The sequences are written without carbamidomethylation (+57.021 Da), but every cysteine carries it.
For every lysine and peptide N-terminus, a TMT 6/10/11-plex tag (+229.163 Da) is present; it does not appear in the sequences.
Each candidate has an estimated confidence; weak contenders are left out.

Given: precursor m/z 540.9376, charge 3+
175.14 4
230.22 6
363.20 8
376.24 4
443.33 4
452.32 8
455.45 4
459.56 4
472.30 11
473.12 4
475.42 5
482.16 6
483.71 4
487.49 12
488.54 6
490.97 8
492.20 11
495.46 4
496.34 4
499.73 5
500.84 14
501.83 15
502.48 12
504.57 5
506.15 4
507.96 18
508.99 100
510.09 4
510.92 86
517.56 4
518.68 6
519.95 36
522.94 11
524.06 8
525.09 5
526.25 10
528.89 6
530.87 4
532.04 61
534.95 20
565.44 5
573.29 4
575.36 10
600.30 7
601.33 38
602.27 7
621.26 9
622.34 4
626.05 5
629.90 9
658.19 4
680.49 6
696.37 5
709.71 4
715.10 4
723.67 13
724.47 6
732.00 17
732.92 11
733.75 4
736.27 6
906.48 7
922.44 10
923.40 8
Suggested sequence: LEEQRDEETSR 0.99
Elemental formula: C62[13C]4H110N19[15N]O27
Calculated monoisotopic mass: 1619.7954 Da
Error: -2.7 ppm
Share of listed intensity explained: 38%
Protein match: Unconventional myosin-XVIIIa (Myo18a, D3ZFD0)
Protein's organism: Rattus norvegicus
Precursor neutral mass: 1619.791 Da
Peaks accounted for:
175.14 4 y1
230.22 6 unassigned
363.20 8 y3
376.24 4 unassigned
443.33 4 b5++
452.32 8 unassigned
455.45 4 unassigned
459.56 4 unassigned
472.30 11 b2
473.12 4 b2 isotope
475.42 5 unassigned
482.16 6 unassigned
483.71 4 unassigned
487.49 12 unassigned
488.54 6 unassigned
490.97 8 unassigned
492.20 11 y4
495.46 4 unassigned
496.34 4 unassigned
499.73 5 unassigned
500.84 14 b6++
501.83 15 y8-H2O++
502.48 12 unassigned
504.57 5 unassigned
506.15 4 unassigned
507.96 18 unassigned
508.99 100 unassigned
510.09 4 unassigned
510.92 86 y8++
517.56 4 unassigned
518.68 6 unassigned
519.95 36 unassigned
522.94 11 unassigned
524.06 8 unassigned
525.09 5 unassigned
526.25 10 unassigned
528.89 6 unassigned
530.87 4 unassigned
532.04 61 unassigned
534.95 20 precursor-H2O+++
565.44 5 b7++
573.29 4 a3
575.36 10 y9++
600.30 7 unassigned
601.33 38 b3
602.27 7 b3 isotope
621.26 9 y5
622.34 4 y5 isotope
626.05 5 unassigned
629.90 9 b8++
658.19 4 unassigned
680.49 6 b9++
696.37 5 unassigned
709.71 4 unassigned
715.10 4 unassigned
723.67 13 b10++
724.47 6 unassigned
732.00 17 unassigned
732.92 11 unassigned
733.75 4 unassigned
736.27 6 y6
906.48 7 unassigned
922.44 10 unassigned
923.40 8 unassigned

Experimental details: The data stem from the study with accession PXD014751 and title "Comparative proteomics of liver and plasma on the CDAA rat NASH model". Sample species: Rattus norvegicus. Recorded for this sample: strain: Han Wistar (RjHan:WI); time: 12 weeks on diet; diet: CDAA and CSAA animals mixed in one TMT plex. Digestion of the proteins employed trypsin. Instrument: Orbitrap Fusion Lumos (fragmentation by CID). The fragment scans are low resolution (about ±0.5 m/z).